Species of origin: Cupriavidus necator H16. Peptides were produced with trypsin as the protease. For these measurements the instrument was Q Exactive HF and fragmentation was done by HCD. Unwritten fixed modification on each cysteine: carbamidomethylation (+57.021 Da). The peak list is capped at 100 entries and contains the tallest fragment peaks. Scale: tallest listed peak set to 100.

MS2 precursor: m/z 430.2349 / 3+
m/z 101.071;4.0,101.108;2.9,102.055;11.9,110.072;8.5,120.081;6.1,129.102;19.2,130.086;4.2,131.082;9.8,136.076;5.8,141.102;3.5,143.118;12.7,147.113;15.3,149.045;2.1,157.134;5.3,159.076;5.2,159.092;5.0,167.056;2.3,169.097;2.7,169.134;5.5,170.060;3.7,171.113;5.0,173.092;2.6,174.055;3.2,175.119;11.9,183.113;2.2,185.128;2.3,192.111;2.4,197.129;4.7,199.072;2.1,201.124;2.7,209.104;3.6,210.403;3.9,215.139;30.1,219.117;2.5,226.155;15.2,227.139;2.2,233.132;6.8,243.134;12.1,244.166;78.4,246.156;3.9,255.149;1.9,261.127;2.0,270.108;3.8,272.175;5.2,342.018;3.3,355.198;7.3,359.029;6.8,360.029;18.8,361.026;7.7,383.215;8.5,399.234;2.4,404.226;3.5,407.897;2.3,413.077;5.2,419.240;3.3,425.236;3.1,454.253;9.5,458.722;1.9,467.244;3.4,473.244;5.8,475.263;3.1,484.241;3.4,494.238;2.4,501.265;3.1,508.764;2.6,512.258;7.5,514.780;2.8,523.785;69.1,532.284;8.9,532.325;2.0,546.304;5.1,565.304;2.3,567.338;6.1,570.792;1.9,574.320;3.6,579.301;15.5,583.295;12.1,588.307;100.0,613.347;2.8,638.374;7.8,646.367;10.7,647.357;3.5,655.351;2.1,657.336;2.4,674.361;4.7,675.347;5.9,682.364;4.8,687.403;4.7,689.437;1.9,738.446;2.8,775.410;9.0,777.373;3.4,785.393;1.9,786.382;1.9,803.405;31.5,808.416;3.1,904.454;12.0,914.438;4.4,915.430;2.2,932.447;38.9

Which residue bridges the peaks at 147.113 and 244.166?
The residue matching the gap of 97.053 is proline (P), residue mass 97.053.

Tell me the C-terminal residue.
The residue is lysine (K).

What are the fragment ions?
{"Q immonium": 101.071, "K immonium": 101.108, "E immonium": 102.055, "F immonium": 120.081, "y1-H2O": 129.102, "y1-NH3": 130.086, "y1": 147.113, "a2": 215.139, "y2-H2O": 226.155, "y2-NH3": 227.139, "b2": 243.134, "y2": 244.166, "y3-H2O": 355.198, "internal EIR": 399.234, "y7^2+": 467.244, "y4-NH3": 484.241, "y4": 501.265, "y8-H2O^2+": 514.780, "y8^2+": 523.785, "internal EIRF": 546.304, "y9-H2O^2+": 579.301, "y9^2+": 588.307, "y6": 777.373}

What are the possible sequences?
IEIRFEQEPK - very high, 99%
Likely co-fragmented peptide: M[Oxidation]LDTAVALAHAR (3+), giving y1 175.119, y2 246.156, b2 261.127, y3 383.215, y4 454.253, y5 567.338, y6 638.374